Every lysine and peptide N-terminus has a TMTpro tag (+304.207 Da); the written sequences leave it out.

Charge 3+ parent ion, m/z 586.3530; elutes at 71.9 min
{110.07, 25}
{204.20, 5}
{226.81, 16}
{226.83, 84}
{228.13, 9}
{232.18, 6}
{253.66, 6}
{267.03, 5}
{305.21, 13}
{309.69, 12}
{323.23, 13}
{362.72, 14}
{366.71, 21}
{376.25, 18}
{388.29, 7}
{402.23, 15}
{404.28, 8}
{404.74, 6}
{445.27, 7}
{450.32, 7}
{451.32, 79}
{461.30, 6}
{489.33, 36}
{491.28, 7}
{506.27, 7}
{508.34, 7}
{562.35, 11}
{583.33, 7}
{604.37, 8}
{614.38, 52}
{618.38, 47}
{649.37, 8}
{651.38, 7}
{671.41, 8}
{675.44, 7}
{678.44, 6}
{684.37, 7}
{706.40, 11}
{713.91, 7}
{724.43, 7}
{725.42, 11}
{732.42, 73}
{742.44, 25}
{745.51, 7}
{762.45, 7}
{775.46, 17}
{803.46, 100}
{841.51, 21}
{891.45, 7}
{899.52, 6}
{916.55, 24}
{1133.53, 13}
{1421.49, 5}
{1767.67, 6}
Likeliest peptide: AIENAIVQYK
How sure: 0.99
Mods: only the fixed ones
Molecular formula: C68[13C]14H135N15[15N]4O22
Bond coverage: 9 of 9
Protein: DNA binding HTH domain-containing protein (Bd1238, Q6MNL0)
Taxon: Bdellovibrio bacteriovorus
Observed mass: 1756.037 Da
Stretches of unproven order: none
Identified fragments: internal VQ (228.13) | tag ion (305.21) | b1 (376.25) | y1 (451.32) | b2 (489.33) | y2 (614.38) | b3 (618.38) | y3-H2O (724.43) | y3-NH3 (725.42) | b4 (732.42) | y3 (742.44) | a5 (775.46) | b5 (803.46) | y4 (841.51) | b6-NH3 (899.52) | b6 (916.55)

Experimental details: The digesting enzyme was trypsin. Acquisition instrument: Orbitrap Fusion Lumos.